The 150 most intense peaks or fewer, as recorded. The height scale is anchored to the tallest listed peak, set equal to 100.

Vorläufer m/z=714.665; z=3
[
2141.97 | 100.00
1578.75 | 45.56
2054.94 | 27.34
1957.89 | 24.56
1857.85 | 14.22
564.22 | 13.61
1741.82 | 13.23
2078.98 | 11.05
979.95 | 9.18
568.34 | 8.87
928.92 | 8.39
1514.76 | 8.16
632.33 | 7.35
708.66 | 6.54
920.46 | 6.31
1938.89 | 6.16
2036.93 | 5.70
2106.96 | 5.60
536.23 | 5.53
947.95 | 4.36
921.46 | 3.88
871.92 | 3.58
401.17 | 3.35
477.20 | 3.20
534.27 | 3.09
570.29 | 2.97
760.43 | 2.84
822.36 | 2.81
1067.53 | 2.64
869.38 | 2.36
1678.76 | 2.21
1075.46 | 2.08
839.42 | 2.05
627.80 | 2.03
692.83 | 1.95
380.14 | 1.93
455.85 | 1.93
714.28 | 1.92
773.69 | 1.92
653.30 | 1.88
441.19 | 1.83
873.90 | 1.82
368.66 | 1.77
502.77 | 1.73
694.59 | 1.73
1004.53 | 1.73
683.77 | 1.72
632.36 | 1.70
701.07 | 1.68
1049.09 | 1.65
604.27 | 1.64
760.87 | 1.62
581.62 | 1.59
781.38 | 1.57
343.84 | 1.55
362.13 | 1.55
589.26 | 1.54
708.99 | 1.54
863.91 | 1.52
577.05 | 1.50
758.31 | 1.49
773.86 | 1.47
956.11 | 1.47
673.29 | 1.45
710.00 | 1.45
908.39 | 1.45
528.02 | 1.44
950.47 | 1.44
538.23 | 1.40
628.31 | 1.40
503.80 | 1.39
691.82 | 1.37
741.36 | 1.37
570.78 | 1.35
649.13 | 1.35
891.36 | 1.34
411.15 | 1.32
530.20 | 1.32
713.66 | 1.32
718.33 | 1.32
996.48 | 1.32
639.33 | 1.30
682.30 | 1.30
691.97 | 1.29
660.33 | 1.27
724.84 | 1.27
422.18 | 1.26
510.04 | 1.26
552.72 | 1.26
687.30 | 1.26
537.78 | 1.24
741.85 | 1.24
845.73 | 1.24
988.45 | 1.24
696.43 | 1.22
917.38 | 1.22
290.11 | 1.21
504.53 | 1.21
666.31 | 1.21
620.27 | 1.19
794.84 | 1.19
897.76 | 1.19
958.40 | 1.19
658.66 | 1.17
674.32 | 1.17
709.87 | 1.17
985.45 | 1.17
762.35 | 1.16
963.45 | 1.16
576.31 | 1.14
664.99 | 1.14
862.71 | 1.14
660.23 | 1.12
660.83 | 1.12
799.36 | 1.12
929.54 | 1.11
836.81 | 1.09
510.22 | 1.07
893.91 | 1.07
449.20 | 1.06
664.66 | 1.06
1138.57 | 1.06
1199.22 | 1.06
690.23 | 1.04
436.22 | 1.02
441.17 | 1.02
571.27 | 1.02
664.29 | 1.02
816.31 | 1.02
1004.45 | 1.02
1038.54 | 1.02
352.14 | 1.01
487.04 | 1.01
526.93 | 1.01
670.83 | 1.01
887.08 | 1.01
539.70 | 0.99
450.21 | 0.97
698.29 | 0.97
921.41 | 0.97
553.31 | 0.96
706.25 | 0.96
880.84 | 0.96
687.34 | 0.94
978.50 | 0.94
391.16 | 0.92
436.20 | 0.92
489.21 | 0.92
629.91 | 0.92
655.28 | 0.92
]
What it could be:
1. SPTDYPVEDAFC(cam)KPQLM(ox)K (0.99)
Mods: carbamidomethylation on C12 and oxidation on M17 | Bonds covered: 12 of 17 | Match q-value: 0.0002 | Source protein: Retinoic acid-induced protein 3 (Gprc5a, Q8BHL4) | Protein positions: 275-292 | Measured neutral mass: 2140.973 Da | Stretches of unproven order: E8-D9, P14-K18
Ions assigned: y5 (632.33) | y6 (760.43) | y7 (920.46) | y8 (1067.53) | y8++ (534.27) | y9 (1138.57) | y11++ (691.82) | y12++ (741.36) | y13 (1578.75) | y14 (1741.82) | y15++ (928.92) | y16 (1957.89) | y16+++ (653.30) | y17 (2054.94) | b4 (401.17) | b5 (564.22) | b10 (1075.46) | y5-CH4SO (568.34) | y13-CH4SO (1514.76) | y13-NH3++ (781.38) | y17-H2O (2036.93) | a5 (536.23) | prec-H2O+++ (708.66) | prec (2141.97) | internal-TDY-H2O (362.13) | internal-TDY (380.14) | internal-FC(cam)K (436.20) | internal-PVED (441.19) | internal-PTDY (477.20) | prec-H2O+++ 13C (708.99) | y12++ 13C (741.85) | y7 13C (921.46)

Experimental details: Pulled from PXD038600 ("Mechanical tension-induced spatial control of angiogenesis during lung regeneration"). The sample analysed here came from Mus musculus. The sample: strain: C57BL/6; material: lung; extract: extracellular matrix. Peptides were generated by digestion with trypsin. Mass spectrometer: Q Exactive HF.